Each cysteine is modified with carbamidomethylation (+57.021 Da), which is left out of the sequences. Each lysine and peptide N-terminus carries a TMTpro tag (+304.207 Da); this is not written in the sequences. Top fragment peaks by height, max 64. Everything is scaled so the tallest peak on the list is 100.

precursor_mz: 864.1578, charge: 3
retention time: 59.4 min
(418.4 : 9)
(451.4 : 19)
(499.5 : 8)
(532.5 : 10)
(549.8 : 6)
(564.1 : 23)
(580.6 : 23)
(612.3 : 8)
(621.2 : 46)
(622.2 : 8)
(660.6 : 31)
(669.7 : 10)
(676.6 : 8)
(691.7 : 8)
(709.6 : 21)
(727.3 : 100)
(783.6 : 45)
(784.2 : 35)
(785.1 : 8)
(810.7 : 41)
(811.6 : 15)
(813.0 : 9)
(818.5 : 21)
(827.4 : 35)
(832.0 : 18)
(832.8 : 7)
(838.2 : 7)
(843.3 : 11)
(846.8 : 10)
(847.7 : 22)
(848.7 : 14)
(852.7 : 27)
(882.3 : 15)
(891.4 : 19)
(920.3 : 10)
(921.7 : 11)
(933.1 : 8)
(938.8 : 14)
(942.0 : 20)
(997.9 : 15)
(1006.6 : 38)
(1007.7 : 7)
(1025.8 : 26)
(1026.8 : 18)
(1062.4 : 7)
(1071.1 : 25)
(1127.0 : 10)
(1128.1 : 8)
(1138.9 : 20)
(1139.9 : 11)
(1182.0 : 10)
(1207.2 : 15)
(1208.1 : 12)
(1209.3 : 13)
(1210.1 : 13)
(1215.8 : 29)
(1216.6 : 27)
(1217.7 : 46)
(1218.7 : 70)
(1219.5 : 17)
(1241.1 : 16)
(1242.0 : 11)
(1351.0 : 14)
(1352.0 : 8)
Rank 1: KFLENPDLSQTEEK (0.99)
Modified residues: only the fixed ones
Monoisotopic mass: 2589.4472 Da
Mass error: +1.7 ppm
Intensity explained: 50%
Bonds covered: 11 of 13
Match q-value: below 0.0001
Organism: Homo sapiens
Residues whose order the peaks leave open: K1-L3
Marked peaks: y1 = 451.4; y2 = 580.6; y3 = 709.6; y4 = 810.7; y5 = 938.8; y6 = 1025.8; y7 = 1138.9; y9 = 1351.0; b3 = 997.9; b3^2 = 499.5; b4 = 1127.0; b4^2 = 564.1; b5 = 1241.1; b5^2 = 621.2; b6^2 = 669.7; b7^2 = 727.3; b8^2 = 783.6; b9^2 = 827.4; b10^2 = 891.4; b13^2 = 1071.1; y5-17 = 921.7; b10-18^2 = 882.3; y4 isotope = 811.6; y6 isotope = 1026.8; b4 isotope = 1128.1; y7 isotope = 1139.9; b5 isotope = 1242.0; y9 isotope = 1352.0

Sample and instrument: The biological material was derived from Homo sapiens. Experimental condition: strain: Ramos; material: cells. Protease for the digest: trypsin. Fragmentation was carried out by CID. Expect fragment mass errors of up to 0.5 m/z.